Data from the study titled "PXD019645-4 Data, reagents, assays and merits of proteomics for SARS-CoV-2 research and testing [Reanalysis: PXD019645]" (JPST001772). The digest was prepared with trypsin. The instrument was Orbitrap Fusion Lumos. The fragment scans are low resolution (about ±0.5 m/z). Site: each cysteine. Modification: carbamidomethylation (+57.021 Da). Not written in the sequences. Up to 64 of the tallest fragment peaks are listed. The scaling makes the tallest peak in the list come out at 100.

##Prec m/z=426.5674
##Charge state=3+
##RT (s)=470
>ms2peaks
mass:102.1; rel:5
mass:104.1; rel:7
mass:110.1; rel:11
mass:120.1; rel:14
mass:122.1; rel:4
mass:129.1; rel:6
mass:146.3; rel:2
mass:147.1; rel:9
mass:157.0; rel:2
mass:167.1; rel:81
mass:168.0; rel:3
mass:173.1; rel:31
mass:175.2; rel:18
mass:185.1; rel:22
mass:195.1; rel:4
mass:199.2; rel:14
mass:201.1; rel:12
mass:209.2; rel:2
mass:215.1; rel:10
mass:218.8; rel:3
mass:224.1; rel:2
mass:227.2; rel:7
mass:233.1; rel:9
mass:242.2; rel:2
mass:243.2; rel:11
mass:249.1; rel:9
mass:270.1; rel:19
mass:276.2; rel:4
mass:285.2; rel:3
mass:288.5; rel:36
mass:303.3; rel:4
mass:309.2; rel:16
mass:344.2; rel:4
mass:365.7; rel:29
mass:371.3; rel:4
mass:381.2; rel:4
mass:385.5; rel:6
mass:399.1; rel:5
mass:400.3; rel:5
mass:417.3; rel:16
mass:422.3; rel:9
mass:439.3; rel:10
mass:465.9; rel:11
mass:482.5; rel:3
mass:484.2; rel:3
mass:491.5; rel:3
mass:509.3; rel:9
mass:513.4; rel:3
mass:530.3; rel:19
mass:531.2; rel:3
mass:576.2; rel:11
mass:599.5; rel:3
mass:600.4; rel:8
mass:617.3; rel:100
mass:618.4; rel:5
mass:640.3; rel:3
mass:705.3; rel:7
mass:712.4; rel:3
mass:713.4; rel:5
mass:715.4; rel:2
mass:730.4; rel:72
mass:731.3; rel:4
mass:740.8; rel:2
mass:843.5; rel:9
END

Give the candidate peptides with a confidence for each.
EMSSIISLNKR
Assignment confidence: secure

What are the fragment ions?
617.3 (y5); 730.4 (y6); 365.7 (y6 2+ or b7-H2O 2+); 530.3 (y4); 175.2 (y1); 309.2 (y5 2+); 417.3 (y3); 465.9 (y8 2+); 233.1 (a2); 422.3 (y7 2+ or b8-H2O 2+); 843.5 (y7); 509.3 (y9 2+); 104.1 (Imm-M); 102.1 (a1); 618.4 (y5 iso1); 713.4 (y6-NH3); 303.3 (y2); 731.3 (y6 iso1); 531.2 (y4 iso1); 712.4 (y6-H2O); 157.0 (y1-H2O)

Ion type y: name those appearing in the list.
y1, y2, y3, y4, y5, y6, y7, y8 and y9.